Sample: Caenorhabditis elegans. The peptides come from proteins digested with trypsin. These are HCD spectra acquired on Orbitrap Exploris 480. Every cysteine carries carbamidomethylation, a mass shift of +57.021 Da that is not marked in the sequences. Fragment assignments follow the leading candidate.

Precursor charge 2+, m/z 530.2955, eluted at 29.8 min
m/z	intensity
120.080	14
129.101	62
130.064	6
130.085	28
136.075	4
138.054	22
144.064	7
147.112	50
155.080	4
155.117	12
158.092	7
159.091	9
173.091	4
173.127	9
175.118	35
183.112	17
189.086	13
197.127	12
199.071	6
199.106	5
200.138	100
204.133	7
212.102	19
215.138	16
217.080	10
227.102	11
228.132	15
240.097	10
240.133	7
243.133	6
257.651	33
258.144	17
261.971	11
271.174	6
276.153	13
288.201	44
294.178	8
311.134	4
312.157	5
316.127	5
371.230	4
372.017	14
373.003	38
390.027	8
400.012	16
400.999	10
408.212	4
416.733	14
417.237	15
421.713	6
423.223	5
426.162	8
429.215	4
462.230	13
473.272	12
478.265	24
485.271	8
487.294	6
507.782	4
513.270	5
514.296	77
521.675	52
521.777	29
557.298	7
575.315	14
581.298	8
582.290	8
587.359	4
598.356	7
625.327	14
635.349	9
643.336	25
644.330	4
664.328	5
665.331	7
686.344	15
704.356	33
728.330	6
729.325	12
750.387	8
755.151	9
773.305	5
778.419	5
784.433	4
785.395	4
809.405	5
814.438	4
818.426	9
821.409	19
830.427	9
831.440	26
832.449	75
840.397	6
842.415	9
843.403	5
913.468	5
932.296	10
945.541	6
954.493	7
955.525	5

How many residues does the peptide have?
A total of 8 residues.

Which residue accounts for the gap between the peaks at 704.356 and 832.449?
The two peaks differ by 128.093; this matches lysine (K), residue mass 128.095.

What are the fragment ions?
147.112 y1, 276.153 y2, 462.230 y3, 575.315 y4, 704.356 y5, 832.449 y6, 416.733 y6 2+, 945.541 y7, 473.272 y7 2+, 228.132 b2, 485.271 b4, 243.133 b4 2+, 598.356 b5, 784.433 b6, 913.468 b7, 129.101 y1-H2O, 130.085 y1-NH3, 258.144 y2-H2O, 557.298 y4-H2O, 686.344 y5-H2O, 814.438 y6-H2O, 408.212 y6-NH3 2+, 200.138 a2, 521.777 prec-NH3 2+, 371.230 internal-LKE, 159.091 Imm-W, 417.237 y6 2+ isotope

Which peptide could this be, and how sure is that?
{"NLKELWEK": "99%"}

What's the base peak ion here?
The ion a2 accounts for m/z 200.138: the first 2 residues (NL), charge 1+, minus CO.